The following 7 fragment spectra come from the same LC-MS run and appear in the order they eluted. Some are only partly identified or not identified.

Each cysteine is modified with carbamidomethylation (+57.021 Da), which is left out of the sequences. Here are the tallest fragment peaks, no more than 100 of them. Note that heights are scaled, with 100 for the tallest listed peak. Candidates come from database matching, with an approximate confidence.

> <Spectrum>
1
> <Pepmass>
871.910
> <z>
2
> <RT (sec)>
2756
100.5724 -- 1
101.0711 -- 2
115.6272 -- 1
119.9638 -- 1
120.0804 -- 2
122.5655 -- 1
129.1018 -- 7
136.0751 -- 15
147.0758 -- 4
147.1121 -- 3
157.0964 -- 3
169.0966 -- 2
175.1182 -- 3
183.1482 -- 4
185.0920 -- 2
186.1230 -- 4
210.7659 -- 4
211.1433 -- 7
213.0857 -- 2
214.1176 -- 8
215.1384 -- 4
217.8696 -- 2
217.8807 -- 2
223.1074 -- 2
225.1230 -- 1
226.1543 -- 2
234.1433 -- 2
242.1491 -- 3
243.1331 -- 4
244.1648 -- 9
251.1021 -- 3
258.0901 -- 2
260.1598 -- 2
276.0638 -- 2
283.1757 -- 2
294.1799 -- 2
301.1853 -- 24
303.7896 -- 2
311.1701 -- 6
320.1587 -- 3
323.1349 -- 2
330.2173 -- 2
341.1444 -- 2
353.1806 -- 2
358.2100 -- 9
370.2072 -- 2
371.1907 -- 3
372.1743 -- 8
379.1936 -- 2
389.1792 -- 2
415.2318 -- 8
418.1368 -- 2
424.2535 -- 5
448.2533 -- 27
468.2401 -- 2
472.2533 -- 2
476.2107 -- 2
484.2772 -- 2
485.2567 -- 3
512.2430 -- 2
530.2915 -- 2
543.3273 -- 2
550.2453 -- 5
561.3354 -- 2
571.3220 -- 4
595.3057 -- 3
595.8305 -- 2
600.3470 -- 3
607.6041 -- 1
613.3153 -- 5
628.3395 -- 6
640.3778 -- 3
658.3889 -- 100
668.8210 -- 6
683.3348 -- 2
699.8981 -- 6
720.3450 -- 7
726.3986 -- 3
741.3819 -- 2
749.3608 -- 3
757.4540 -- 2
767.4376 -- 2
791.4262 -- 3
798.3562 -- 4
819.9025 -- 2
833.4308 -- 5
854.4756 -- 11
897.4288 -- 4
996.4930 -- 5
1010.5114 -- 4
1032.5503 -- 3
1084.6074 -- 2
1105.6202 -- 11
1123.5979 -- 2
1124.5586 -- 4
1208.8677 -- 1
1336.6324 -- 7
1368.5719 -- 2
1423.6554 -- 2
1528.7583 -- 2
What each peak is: 147.1121 (y_1+), 234.1433 (y_2+), 550.2453 (y_5+), 720.3450 (y_7+), 833.4308 (y_8+), 996.4930 (y_9+), 1124.5586 (y_11+), 1336.6324 (y_13+), 668.8210 (y_13++), 1423.6554 (y_14+), 157.0964 (b_2+), 320.1587 (b_3+), 389.1792 (b_4-H2O+), 129.1018 (a_2+), 136.0751 (imm Y)
ID: VGYSPDGAYLGISNDSK, probability 98%
Monoisotopic mass: 1741.8159 Da

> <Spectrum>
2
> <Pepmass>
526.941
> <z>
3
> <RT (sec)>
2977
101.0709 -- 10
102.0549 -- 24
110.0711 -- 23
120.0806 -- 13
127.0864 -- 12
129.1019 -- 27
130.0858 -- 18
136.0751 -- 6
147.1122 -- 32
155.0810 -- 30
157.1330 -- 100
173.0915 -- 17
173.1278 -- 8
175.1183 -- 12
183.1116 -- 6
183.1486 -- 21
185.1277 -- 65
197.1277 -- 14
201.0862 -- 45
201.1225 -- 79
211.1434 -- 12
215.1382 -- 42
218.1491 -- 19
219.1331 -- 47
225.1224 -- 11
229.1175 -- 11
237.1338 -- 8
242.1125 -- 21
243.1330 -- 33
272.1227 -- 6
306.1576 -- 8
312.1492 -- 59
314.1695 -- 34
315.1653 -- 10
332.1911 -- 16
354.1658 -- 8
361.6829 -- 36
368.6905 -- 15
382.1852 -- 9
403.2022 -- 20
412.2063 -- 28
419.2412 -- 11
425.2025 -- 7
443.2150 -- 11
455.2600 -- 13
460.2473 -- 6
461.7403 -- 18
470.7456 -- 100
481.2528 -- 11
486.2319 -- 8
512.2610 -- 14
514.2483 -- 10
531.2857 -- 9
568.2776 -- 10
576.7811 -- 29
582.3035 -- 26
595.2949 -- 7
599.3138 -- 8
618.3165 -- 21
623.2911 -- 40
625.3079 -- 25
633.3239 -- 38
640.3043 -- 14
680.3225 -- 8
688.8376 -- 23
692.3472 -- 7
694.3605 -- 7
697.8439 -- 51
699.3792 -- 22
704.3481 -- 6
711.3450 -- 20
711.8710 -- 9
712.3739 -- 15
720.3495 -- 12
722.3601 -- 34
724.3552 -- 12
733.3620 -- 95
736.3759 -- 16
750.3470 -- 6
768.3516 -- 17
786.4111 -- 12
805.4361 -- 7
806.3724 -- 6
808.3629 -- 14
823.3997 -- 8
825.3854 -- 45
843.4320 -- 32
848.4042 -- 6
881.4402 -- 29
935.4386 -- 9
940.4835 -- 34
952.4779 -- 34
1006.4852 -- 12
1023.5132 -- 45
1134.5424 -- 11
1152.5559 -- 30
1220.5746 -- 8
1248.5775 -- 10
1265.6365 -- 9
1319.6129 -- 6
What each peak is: -
ID: unknown

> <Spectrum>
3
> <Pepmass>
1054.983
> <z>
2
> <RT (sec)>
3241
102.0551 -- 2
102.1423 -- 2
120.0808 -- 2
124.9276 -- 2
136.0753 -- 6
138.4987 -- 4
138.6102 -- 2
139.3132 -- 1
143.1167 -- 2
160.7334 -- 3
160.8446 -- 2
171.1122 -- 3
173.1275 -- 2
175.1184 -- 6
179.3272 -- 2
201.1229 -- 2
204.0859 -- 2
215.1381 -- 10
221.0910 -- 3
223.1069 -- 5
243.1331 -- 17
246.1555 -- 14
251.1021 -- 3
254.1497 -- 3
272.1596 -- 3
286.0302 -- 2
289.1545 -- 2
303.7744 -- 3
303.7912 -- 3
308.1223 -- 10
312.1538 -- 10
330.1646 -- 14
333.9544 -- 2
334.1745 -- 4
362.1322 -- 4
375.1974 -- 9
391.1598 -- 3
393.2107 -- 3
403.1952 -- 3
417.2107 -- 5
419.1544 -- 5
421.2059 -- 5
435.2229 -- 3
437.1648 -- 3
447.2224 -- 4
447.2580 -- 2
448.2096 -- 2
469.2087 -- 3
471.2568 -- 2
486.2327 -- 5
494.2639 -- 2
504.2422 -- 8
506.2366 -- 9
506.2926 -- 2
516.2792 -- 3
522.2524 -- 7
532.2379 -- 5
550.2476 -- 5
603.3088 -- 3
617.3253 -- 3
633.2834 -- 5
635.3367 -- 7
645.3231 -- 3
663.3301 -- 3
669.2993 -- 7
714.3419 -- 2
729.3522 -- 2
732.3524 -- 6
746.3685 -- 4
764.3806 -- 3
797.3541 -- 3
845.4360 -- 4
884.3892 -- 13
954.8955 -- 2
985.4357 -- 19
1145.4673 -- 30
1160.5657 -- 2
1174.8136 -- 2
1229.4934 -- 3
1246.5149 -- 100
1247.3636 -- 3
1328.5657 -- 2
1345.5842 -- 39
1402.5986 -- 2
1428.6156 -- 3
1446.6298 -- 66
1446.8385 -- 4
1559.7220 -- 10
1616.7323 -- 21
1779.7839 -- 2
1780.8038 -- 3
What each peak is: 175.1184 (y_1+), 246.1555 (y_2+), 375.1974 (y_3+), 506.2366 (y_4+), 669.2993 (y_5+), 797.3541 (y_6+), 884.3892 (y_7+), 985.4357 (y_8+), 1145.4673 (y_9+), 1246.5149 (y_10+), 1345.5842 (y_11+), 1446.6298 (y_12+), 1559.7220 (y_13+), 1616.7323 (y_14+), 1779.7839 (y_15+), 243.1331 (b_2+), 330.1646 (b_3+), 550.2476 (b_5+), 663.3301 (b_6+), 764.3806 (b_7+), 1229.4934 (y_10-NH3+), 1328.5657 (y_11-NH3+), 1428.6156 (y_12-H2O+), 312.1538 (b_3-H2O+), 532.2379 (b_5-H2O+), 645.3231 (b_6-H2O+), 746.3685 (b_7-H2O+), 845.4360 (b_8-H2O+), 215.1381 (a_2+), 522.2524 (a_5+), 635.3367 (a_6+), 143.1167 (internal GL-CO), 171.1122 (internal GL), 173.1275 (internal TV-CO), 201.1229 (internal TV), 221.0910 (internal YG), 223.1069 (internal SY-CO), 251.1021 (internal SY), 254.1497 (internal GLT-H2O), 272.1596 (internal GLT), 308.1223 (internal SYG), 334.1745 (internal YGL), 421.2059 (internal SYGL), 435.2229 (internal YGLT), 437.1648 (internal ESYG), 102.0551 (imm E), 136.0753 (imm Y)
ID: LESYGLTVTCTSQYMEAR, probability 99%
Monoisotopic mass: 2107.9554 Da

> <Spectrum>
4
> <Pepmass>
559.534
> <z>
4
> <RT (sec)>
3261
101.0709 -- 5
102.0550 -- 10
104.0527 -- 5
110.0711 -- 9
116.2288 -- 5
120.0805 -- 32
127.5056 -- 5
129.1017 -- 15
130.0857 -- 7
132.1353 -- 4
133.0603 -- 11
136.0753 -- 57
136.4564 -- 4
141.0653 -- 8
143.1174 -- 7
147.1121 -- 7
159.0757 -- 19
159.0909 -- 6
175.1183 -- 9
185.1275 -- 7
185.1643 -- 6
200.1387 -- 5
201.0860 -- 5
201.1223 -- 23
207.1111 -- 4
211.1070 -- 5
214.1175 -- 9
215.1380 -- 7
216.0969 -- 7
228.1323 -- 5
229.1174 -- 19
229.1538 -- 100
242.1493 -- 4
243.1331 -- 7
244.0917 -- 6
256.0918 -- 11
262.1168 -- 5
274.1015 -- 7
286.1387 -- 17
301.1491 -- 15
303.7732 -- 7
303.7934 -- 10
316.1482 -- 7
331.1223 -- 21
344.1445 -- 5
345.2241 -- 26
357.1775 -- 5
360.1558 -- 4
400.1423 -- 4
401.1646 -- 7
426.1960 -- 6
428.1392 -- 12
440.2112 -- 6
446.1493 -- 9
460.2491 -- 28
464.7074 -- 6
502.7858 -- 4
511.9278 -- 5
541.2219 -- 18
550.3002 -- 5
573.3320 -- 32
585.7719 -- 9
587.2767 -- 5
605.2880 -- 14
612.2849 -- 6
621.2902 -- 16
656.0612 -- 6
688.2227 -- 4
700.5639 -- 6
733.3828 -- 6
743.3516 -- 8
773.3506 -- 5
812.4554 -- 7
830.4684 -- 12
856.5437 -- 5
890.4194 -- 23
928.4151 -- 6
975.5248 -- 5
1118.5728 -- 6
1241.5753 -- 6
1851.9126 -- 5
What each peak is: 175.1183 (y_1+), 345.2241 (y_3+), 460.2491 (y_4+), 573.3320 (y_5+), 830.4684 (y_8+), 928.4151 (b_8+), 464.7074 (b_8++), 585.7719 (b_10++), 1241.5753 (b_11+), 621.2902 (b_11++), 812.4554 (y_8-H2O+), 975.5248 (y_9-H2O+), 612.2849 (b_11-H2O++), 773.3506 (b_14-NH3++), 286.1387 (internal IDG), 316.1482 (internal SDL), 102.0550 (imm E), 104.0527 (imm M), 110.0711 (imm H), 136.0753 (imm Y)
ID: KHEAIM(ox)SDLEAYGTVIDGLR isolated at M+1, probability 80% / KH(ox)EAIMSDLEAYGTVIDGLR isolated at M+1, probability 5%

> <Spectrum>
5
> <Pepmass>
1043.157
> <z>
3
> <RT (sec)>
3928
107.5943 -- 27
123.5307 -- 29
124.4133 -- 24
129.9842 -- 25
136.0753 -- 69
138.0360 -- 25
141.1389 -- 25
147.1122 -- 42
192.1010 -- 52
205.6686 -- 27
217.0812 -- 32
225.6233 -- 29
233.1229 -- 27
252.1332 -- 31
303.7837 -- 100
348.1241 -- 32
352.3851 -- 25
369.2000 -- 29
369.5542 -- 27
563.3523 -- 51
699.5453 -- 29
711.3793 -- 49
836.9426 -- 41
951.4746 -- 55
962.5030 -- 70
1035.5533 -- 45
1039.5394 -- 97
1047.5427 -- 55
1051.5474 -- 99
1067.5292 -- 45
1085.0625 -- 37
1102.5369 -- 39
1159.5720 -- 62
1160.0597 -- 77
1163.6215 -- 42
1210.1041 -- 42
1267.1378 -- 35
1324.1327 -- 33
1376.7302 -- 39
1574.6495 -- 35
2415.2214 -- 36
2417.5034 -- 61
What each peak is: 147.1122 (y_1+), 563.3523 (y_5+), 951.4746 (y_9+), 1163.6215 (y_11+), 1376.7302 (y_13+), 1102.5369 (y_21++), 1159.5720 (y_22++), 136.0753 (imm Y)
ID: YTDTNDVNATDAAFNHNVLVTGDDFGLVK isolated at M+1, probability 35% / YTDTNDVN(deam)ATDAAFNHNVLVTGDDFGLVK, probability 20% / YTDTNDVNATDAAFN(deam)HNVLVTGDDFGLVK, probability 20% / YTDTN(deam)DVNATDAAFNHNVLVTGDDFGLVK, probability 15%

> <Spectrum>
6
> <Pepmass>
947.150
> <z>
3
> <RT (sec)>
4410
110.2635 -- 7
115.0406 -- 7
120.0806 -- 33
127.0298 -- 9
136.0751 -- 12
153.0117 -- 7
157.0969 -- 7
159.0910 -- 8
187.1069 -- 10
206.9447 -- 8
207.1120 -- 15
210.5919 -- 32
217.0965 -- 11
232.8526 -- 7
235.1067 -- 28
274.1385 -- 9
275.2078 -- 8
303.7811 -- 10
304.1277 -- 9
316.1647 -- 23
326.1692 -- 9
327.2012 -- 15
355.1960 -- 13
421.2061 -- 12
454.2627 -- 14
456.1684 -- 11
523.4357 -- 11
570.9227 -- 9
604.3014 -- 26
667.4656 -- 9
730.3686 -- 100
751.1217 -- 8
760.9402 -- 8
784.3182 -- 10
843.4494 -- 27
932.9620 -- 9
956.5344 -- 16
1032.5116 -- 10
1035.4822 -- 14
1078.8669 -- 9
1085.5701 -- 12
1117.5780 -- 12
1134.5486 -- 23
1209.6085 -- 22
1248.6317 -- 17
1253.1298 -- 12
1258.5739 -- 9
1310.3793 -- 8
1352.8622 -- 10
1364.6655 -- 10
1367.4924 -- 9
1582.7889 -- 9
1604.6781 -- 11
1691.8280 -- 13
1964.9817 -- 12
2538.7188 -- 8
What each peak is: 275.2078 (y_2+), 730.3686 (y_6+), 843.4494 (y_7+), 956.5344 (y_8+), 1085.5701 (y_9+), 1248.6317 (y_10+), 1691.8280 (y_14+), 1964.9817 (y_17+), 1032.5116 (y_18++), 1117.5780 (y_20++), 1209.6085 (y_22++), 1253.1298 (y_23++), 235.1067 (b_2+), 421.2061 (b_4+), 187.1069 (y_3-NH3++), 217.0965 (b_2-H2O+), 316.1647 (b_3-H2O+), 207.1120 (a_2+), 274.1385 (internal SVS), 355.1960 (internal PSGL), 454.2627 (internal PSGLV), 456.1684 (internal PEND), 120.0806 (imm F), 136.0751 (imm Y)
ID: FSVSPSGLVTTASQLDYEILPENDKK isolated at M+1, probability 99%
Monoisotopic mass: 2837.4335 Da

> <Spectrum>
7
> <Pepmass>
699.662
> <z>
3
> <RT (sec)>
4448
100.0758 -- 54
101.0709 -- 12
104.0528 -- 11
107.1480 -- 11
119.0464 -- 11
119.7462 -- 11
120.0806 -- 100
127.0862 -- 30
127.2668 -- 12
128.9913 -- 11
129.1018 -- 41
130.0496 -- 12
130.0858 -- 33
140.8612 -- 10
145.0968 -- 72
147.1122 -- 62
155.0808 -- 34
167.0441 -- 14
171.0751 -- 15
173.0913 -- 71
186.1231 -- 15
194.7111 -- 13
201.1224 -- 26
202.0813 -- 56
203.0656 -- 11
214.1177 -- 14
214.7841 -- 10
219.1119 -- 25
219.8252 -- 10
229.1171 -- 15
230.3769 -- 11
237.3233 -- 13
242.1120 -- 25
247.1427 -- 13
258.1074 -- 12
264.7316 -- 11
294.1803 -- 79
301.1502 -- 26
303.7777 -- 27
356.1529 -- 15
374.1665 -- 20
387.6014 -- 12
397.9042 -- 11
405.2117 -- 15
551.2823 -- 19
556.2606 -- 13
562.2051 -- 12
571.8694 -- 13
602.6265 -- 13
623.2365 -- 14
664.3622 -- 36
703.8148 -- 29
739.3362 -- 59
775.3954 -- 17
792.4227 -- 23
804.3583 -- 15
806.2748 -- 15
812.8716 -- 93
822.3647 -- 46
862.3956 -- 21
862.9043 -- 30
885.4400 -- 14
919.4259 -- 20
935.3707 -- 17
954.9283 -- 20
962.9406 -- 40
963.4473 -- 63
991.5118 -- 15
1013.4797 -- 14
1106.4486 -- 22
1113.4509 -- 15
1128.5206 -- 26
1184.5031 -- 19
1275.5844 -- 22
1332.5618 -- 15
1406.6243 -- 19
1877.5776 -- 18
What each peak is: 147.1122 (y_1+), 294.1803 (y_2+), 551.2823 (y_4+), 664.3622 (y_5+), 792.4227 (y_6+), 991.5118 (y_8+), 1128.5206 (y_9+), 1275.5844 (y_10+), 1406.6243 (y_11+), 703.8148 (y_11++), 739.3362 (y_12++), 812.8716 (y_13++), 862.3956 (y_14++), 919.4259 (y_15++), 962.9406 (y_16++), 1013.4797 (y_17++), 173.0913 (b_2+), 374.1665 (b_4+), 822.3647 (b_8+), 1106.4486 (b_10+), 129.1018 (y_1-H2O+), 130.0858 (y_1-NH3+), 405.2117 (y_3-H2O+), 775.3954 (y_6-NH3+), 556.2606 (y_9-NH3++), 155.0808 (b_2-H2O+), 242.1120 (b_3-H2O+), 356.1529 (b_4-H2O+), 804.3583 (b_8-H2O+), 145.0968 (a_2+), 186.1231 (internal NV-CO), 202.0813 (internal SN), 214.1177 (internal NV), 219.1119 (internal FA), 247.1427 (internal VF), 258.1074 (internal QE), 301.1502 (internal SNV), 101.0709 (imm Q), 104.0528 (imm M), 120.0806 (imm F), 862.9043 (y_14++ M+1), 963.4473 (y_16++ M+1)
ID: ATSNVFAMFDQAQIQEFK plus a sodium ion in place of a proton (+21.982 Da), site not determined, probability 90%

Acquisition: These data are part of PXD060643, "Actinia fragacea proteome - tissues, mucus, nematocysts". Sample organism: Actinia fragacea. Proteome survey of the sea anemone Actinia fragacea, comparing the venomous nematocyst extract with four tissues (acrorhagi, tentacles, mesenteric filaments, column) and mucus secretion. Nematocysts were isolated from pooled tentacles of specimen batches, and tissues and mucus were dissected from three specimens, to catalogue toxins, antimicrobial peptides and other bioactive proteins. Experimental condition: extract: SDT buffer protein extract, trypsin digest. Proteins were subjected to digestion with trypsin. Mass spectrometer Q Exactive HF, fragmentation HCD.